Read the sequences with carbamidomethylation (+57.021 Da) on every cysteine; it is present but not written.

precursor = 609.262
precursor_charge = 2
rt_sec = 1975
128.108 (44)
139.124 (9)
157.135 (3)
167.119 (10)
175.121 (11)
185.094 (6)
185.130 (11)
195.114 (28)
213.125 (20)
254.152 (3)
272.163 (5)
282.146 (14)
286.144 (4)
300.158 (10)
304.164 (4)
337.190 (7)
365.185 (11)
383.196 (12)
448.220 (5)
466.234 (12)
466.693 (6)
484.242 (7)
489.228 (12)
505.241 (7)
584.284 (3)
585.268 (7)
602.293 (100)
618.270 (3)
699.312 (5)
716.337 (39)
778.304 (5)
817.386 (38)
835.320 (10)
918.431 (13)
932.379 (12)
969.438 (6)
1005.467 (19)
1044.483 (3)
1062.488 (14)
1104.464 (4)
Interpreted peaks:
175.121  y1+ +R
489.228  y4+ +PGC
618.270  y5+ +E
778.304  y6+ +C
835.320  y7+ +G
932.379  y8+ +P
466.693  y8++
286.144  b3+ +IGD
383.196  b4+ +P
365.185  b4-H2O+
Putative peptide: IGDPGCEPGCR
Probability: 99%
Alternatives: none
Bond coverage: 6 of 10 | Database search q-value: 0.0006 | Protein match: Zonadhesin-like (A0A8R2R4Q9) | Organism: Bombyx mori | Stretches of unproven order: I1-D3, P8-C10

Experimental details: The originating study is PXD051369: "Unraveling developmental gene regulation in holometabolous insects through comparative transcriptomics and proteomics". The biological material was derived from Bombyx mori. Sample conditions: material: whole animal; time: egg, freshly laid (white); stage: egg. Proteolysis: trypsin. The measurements used Orbitrap Exploris 480 as the mass spectrometer and HCD for fragmentation.